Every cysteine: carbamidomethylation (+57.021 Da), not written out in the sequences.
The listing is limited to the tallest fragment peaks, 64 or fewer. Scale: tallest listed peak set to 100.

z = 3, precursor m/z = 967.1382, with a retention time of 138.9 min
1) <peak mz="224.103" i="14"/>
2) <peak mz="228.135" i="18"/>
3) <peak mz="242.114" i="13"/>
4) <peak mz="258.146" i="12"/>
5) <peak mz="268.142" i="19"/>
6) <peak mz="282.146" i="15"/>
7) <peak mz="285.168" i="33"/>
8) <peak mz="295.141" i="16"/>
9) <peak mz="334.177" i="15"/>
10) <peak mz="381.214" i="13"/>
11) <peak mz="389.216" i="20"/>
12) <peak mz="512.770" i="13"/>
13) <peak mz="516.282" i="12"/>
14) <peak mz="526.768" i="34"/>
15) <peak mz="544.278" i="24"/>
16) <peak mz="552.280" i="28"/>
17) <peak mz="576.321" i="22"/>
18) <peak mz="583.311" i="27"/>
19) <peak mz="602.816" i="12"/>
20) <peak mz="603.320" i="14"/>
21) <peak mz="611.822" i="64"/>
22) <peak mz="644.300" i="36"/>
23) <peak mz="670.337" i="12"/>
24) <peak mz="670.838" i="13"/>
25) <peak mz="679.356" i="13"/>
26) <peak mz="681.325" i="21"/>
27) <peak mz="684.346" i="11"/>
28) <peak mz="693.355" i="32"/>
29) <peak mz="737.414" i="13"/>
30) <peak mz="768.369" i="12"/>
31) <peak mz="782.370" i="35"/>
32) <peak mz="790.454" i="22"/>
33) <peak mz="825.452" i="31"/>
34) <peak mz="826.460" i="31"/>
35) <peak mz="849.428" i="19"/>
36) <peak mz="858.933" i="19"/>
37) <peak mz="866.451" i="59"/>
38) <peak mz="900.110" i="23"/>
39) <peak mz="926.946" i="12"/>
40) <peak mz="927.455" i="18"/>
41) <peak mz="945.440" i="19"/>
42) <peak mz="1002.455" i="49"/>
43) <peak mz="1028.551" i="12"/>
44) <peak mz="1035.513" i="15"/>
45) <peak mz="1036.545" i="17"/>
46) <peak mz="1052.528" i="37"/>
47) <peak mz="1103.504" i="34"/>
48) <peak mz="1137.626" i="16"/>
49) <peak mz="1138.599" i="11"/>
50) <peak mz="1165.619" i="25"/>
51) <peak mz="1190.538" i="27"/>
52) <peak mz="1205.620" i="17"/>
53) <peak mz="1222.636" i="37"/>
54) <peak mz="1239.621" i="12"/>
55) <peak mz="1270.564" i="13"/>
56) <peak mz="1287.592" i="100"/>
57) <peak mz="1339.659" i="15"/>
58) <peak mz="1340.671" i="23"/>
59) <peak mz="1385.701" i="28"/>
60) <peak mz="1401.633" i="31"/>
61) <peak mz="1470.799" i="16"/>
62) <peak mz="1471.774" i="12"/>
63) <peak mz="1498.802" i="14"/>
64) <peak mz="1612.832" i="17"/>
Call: QRPGQGLEWIGYINPSTGYTEYNQK
Posterior probability: 0.99
Other candidates: none close
Molecular formula: C130H191N35O41
Monoisotopic mass: 2898.3937 Da
Error: -0.3 ppm
Backbone bonds with an ion: 17 of 24
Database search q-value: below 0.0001
Measured neutral mass: 2898.393 Da
Matched peaks: y(3) = 389.22, y(4) = 552.28, y(5) = 681.33, y(6) = 782.37, y(7) = 945.44, y(8) = 1002.46, y(9) = 1103.50, y(10) = 1190.54, y(11) = 1287.59, y(11)++ = 644.30, y(12) = 1401.63, b(2) = 285.17, b(7) = 737.41, b(8) = 866.45, b(9) = 1052.53, b(9)++ = 526.77, b(10) = 1165.62, b(10)++ = 583.31, b(11) = 1222.64, b(11)++ = 611.82, b(12) = 1385.70, b(12)++ = 693.36, b(14) = 1612.83, y(2)-NH3 = 258.15, y(11)-NH3 = 1270.56, b(2)-NH3 = 268.14, b(8)-NH3 = 849.43, b(9)-NH3 = 1035.51, b(11)-NH3 = 1205.62, b(11)-H2O++ = 602.82, b(12)-H2O++ = 684.35, a(10) = 1137.63, IN internal = 228.14, IGY internal = 334.18, b(11)-H2O++ iso1 = 603.32

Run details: Peptides were generated by digestion with trypsin. Acquired on Q Exactive HF with HCD.